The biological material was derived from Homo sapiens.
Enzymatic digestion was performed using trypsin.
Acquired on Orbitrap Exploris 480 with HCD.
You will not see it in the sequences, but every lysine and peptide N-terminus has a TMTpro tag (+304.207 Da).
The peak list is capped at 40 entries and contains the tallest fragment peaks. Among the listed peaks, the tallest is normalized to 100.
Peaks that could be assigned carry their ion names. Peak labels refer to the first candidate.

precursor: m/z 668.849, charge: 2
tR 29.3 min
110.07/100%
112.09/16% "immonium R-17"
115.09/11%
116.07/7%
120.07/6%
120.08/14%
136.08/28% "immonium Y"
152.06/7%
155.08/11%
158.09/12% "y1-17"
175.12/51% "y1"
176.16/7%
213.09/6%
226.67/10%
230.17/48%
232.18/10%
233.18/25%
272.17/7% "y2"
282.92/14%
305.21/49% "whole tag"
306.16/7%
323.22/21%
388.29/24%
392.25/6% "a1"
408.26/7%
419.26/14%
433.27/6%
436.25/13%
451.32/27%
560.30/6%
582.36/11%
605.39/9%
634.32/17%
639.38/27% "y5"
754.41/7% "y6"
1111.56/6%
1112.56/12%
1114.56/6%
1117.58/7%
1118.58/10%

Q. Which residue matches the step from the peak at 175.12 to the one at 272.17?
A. The gap amounts to 97.05; the matching residue is proline (P) at residue mass 97.05.

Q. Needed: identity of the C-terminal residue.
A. R, arginine.

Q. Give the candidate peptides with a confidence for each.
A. DYDRNPPR
Probability: 0.95
Also possible: none found

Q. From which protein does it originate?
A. RNA-binding protein 26 (RBM26, Q5T8P6), residues 154 to 161.